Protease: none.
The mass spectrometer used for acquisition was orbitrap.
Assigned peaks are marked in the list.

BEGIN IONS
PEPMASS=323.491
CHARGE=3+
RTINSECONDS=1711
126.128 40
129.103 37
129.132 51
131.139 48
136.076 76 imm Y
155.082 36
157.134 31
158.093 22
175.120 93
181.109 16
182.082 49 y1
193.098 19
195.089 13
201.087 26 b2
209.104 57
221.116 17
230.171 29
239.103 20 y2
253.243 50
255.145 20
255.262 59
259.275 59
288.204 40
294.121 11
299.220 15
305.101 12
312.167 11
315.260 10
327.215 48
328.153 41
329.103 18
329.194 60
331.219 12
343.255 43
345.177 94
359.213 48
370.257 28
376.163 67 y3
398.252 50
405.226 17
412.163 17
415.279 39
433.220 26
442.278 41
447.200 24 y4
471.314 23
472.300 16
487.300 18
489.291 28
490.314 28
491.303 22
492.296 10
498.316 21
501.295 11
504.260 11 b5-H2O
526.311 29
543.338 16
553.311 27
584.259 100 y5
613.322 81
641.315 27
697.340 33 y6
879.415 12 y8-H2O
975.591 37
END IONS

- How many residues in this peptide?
  9 residues long.

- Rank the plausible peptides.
  AEALHAHGY
Chance of being right: 99%

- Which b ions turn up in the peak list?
  b2.

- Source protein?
  Zinc finger SWIM domain-containing protein 8 (ZSWIM8, A7E2V4), residues 777 to 785.